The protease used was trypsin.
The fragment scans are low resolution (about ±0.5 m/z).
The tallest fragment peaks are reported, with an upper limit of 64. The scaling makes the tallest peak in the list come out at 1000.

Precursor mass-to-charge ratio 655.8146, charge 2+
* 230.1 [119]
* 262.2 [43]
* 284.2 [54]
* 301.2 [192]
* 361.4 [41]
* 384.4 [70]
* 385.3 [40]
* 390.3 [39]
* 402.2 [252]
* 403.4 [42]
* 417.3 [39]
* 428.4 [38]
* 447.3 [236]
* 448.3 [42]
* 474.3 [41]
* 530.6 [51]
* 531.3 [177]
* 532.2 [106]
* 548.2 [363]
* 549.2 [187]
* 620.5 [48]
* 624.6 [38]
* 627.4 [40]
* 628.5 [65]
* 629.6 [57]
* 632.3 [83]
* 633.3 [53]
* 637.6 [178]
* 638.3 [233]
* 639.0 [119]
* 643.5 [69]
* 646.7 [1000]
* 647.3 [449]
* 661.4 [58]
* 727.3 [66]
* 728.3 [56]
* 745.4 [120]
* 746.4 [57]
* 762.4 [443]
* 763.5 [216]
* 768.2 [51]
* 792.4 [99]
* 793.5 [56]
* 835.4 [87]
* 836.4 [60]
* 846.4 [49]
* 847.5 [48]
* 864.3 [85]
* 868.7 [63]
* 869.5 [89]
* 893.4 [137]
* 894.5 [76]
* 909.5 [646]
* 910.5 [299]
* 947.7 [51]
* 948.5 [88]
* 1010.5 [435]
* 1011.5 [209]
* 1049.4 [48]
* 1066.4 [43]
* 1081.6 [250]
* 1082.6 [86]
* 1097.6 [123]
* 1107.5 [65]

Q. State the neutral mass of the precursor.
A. 1309.615 Da, calculated as (m/z − 1.00728) × 2.

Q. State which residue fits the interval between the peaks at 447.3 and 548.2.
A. The gap comes to 100.9. The residue that fits is threonine (T), residue mass 101.0.

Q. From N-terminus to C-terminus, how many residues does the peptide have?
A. Residue count: 13.

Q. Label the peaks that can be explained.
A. y2 262.2; y4 390.3; y5 447.3; y6 548.2; y7 661.4; y8 762.4; y9 909.5; y10 1010.5; y11 1081.6; b2 230.1; b3 301.2; b4 402.2; b5 549.2; b8 864.3; b11 1049.4; b3-NH3 284.2; b6-H2O 632.3; b8-H2O 846.4; a9 893.4; b5-H2O or y6-NH3 531.3; b7-H2O or y8-NH3 745.4; parent-H2O^2+ 646.7; b4 iso1 403.4; y5 iso1 448.3; y9 iso1 910.5; y10 iso1 1011.5; y11 iso1 1082.6

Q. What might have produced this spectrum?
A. NDATFTITGGADK
P(correct): 99%